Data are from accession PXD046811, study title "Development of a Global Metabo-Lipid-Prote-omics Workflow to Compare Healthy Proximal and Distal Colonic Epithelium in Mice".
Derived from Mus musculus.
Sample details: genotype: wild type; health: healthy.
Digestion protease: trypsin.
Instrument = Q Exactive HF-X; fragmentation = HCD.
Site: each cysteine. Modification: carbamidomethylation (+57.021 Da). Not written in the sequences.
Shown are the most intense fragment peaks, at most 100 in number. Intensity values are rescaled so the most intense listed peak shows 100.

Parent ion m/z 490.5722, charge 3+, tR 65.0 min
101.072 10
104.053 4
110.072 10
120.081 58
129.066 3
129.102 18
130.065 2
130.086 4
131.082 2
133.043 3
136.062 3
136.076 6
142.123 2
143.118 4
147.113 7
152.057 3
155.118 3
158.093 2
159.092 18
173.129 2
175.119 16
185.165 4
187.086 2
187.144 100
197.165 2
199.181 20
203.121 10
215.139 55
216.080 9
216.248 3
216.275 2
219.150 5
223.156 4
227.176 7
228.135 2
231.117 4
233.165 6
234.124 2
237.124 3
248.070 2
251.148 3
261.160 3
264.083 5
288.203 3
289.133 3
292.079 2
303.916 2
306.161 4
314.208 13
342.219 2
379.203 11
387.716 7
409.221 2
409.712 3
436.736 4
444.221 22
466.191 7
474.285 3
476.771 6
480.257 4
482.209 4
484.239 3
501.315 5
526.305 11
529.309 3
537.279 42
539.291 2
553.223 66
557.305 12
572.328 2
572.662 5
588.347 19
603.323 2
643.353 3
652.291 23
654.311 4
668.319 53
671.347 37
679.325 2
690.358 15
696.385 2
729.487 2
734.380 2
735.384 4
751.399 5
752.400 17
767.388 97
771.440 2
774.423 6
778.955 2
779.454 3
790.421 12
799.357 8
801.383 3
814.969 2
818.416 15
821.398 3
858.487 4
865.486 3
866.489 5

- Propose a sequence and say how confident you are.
  RTGELNFVSCMR, probability 99%

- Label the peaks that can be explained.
  104.053 is imm M; 120.081 is imm F; 133.043 is imm C(cam); 158.093 is b3^2+; 175.119 is y1; 289.133 is y2-NH3; 306.161 is y2; 409.712 is b7^2+; 444.221 is b4; 466.191 is y3; 529.309 is a5; 539.291 is b5-H2O; 553.223 is y4; 557.305 is b5; 643.353 is a6; 652.291 is y5; 671.347 is b6; 790.421 is a7; 799.357 is y6; 801.383 is b7-NH3; 818.416 is b7
Apparently also in the isolation window: CMSELWR, 2+, precursor 491.22. Ions: 292.079 is b2; 474.285 is y3; 603.323 is y4; 690.358 is y5; 821.398 is y6